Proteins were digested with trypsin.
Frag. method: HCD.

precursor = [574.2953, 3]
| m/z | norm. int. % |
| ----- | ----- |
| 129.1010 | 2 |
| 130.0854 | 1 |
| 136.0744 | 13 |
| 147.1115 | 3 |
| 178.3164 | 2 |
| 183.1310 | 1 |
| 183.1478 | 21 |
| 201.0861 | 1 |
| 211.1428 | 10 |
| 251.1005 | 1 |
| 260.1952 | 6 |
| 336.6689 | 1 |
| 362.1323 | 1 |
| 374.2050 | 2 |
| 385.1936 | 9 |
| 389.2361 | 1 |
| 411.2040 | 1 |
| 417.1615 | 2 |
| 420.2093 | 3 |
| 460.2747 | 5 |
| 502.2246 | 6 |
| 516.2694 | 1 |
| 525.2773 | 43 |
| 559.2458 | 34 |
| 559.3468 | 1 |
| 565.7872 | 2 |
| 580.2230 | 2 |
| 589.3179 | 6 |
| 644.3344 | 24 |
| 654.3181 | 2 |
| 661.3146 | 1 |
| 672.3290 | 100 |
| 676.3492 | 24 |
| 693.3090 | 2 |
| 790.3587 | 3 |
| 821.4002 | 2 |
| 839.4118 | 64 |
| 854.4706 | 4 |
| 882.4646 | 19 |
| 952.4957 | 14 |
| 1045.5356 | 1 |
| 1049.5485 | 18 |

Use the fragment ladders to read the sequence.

The precursor at m/z 574.2953 with charge 3+ has a neutral mass of 1719.864 Da.

y ions in order from the C-terminus, measured from water plus a proton (19.018):
y1 147.1115: +128.0937 = K
y2 260.1952: +113.0837 = L/I
y3 389.2361: +129.0409 = E
y4 460.2747: +71.0386 = A
y5 589.3179: +129.0432 = E
y6 676.3492: +87.0313 = S
y7 839.4118: +163.0626 = Y
y8 952.4957: +113.0839 = L/I
y9 1049.5485: +97.0528 = P
Last y -> MH+ (whole peptide): 671.32 = a stretch that the mass alone does not identify

b ladder as read from the N-terminus, with a proton (1.007) as the base:
b(n) 502.2246: +501.2173 = a stretch that the mass alone does not identify
b(n) 559.2458: +57.0212 = G
b(n) 672.3290: +113.0832 = L/I
b(n) 882.4646: +210.1356 = maybe L/I + P; order not shown
b(n) 1045.5356: +163.0710 = Y

Combined: <gap 501.2173>GLPLYSEAELK. These steps give only the mass of each gap. L is written for L/I.

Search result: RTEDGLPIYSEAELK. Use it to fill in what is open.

The gap of 501.2173 is RTED, calculated 501.218.
Total: 1719.868 Da calculated, 1719.864 Da from the precursor.

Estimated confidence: high
Peak identities: {"y1": 147.1115, "y2": 260.1952, "y3": 389.2361, "y4": 460.2747, "y5": 589.3179, "y6": 676.3492, "y7": 839.4118, "y7++": 420.2093, "y8": 952.4957, "y9": 1049.5485, "y9++": 525.2773, "b4": 502.2246, "b5": 559.2458, "b6": 672.3290, "b6++": 336.6689, "b7++": 385.1936, "b8": 882.4646, "b9": 1045.5356, "y1-H2O": 129.1010, "y1-NH3": 130.0854, "y7-H2O": 821.4002, "y7-H2O++": 411.2040, "y9-H2O++": 516.2694, "b6-H2O": 654.3181, "a6": 644.3344, "a8": 854.4706, "LP-CO internal": 183.1478, "EA internal": 201.0861, "LP internal": 211.1428, "YS internal": 251.1005, "PIY internal": 374.2050, "SEAE internal": 417.1615, "PIYSEA internal": 661.3146, "imm(Y)": 136.0744}